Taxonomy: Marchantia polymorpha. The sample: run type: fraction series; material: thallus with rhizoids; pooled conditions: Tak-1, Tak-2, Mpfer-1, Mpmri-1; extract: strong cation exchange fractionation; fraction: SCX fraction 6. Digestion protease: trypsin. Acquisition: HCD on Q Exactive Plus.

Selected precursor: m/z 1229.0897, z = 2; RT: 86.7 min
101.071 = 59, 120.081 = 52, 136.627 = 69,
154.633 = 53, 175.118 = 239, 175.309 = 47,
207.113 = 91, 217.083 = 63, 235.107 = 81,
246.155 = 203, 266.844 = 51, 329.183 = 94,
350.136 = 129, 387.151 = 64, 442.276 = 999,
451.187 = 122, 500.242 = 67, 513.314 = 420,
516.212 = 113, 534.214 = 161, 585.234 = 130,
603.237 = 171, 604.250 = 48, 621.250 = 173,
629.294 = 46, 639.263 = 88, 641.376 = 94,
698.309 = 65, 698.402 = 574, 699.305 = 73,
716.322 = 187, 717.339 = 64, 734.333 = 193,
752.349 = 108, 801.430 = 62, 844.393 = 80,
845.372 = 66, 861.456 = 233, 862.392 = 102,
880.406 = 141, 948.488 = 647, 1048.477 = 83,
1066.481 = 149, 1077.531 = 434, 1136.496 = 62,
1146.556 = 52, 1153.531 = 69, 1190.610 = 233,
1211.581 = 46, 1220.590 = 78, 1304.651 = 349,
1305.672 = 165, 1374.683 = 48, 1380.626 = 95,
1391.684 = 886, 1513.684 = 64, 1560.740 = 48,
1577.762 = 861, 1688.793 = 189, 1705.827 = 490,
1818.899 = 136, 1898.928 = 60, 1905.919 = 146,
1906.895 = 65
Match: SFDTTSLQWSNLESYGQAPVAR, almost certain, 99%
Chemical formula: C108H161N29O37
Calculated mass: 2456.1608 Da
Precursor mass error: +1.6 ppm
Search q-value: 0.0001
Ions assigned:
101.071,imm Q
120.081,imm F
175.118,y1
207.113,a2
217.083,int(DT)
235.107,b2
246.155,y2
329.183,int(SLQ)
350.136,b3
442.276,y4
451.187,b4
513.314,y5
534.214,b5-H2O
621.250,b6-H2O
639.263,b6
641.376,y6
698.402,y7
734.333,b7-H2O
752.349,b7
861.456,y8
862.392,b8-H2O
880.406,b8
948.488,y9
1048.477,b9-H2O
1066.481,b9
1077.531,y10
1136.496,b10-NH3
1153.531,b10
1190.610,y11
1220.590,prec-NH3²⁺
1304.651,y12
1374.683,y13-NH3
1380.626,b12
1391.684,y13
1560.740,y14-NH3
1577.762,y14
1688.793,y15-NH3
1705.827,y15
1818.899,y16
1905.919,y17